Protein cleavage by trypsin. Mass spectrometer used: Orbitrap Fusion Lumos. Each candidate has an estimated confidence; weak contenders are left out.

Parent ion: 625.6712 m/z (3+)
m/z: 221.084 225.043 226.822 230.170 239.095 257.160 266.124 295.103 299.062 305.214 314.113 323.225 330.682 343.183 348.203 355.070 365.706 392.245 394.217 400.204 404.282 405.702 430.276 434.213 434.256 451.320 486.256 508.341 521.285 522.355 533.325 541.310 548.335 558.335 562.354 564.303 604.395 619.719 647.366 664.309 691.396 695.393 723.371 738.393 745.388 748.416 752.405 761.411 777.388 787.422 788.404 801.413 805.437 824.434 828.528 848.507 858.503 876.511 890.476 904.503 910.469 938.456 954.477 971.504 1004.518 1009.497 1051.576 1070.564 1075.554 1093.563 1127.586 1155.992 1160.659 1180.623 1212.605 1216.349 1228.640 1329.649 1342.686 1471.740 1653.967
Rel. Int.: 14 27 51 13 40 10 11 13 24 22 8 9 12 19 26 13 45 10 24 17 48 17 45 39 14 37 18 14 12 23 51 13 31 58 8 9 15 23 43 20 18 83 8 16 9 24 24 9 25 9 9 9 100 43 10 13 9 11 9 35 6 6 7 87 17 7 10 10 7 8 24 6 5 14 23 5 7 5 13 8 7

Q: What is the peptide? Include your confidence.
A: [TMTpro]-VENTGVFEHQGVVR
Confidence in the match: firm, 99%
Not ruled out: none close

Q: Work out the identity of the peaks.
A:
b5 805.437
y8 971.504
y6 695.393
y5 558.335
b2 533.325
b1 404.282
y4 430.276
b3 647.366
y7 824.434
b6 904.503
y6^2 348.203
b4 748.416
y10 1127.586
cleaved tag 305.214
y8^2 486.256
b8 1180.623
y5-NH3 541.310
y12 1342.686
int(HQ) 266.124
a6 876.511
y9 1070.564
y2-NH3 257.160
b7 1051.576
y10^2 564.303
b5-H2O 787.422
b5-NH3 788.404
b12^2 801.413
b10^2 723.371
y13 1471.740
y8-NH3 954.477
y11 1228.640

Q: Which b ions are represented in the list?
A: b1, b2, b3, b4, b5, b6, b7, b8, b10 and b12.

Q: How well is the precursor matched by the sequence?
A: A theoretical m/z of 625.6730 puts the error at -2.8 ppm.